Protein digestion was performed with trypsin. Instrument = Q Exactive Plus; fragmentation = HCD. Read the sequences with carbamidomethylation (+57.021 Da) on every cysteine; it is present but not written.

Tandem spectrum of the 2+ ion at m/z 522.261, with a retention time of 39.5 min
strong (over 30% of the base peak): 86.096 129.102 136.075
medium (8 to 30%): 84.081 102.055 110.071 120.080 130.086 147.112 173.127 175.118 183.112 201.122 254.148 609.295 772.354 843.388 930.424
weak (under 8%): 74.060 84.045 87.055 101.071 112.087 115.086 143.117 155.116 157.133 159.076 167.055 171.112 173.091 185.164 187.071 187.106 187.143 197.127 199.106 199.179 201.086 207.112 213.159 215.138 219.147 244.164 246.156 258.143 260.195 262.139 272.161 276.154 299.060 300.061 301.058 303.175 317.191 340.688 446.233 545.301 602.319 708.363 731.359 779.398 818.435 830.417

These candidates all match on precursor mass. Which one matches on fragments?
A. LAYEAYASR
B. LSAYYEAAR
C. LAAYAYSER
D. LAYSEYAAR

Candidate B.

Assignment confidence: 0.99
Identified fragments: 84.045 is imm E-H2O | 86.096 is imm L/I | 102.055 is imm E | 112.087 is imm R-NH3 | 136.075 is imm Y | 159.076 is SA internal | 173.091 is EA-CO internal | 173.127 is a2 | 175.118 is y1 | 183.112 is b2-H2O | 201.086 is EA internal | 201.122 is b2 | 244.164 is a3 | 246.156 is y2 | 254.148 is b3-H2O | 272.161 is b3 | 317.191 is y3 | 446.233 is y4 | 609.295 is y5 | 772.354 is y6 | 843.388 is y7 | 930.424 is y8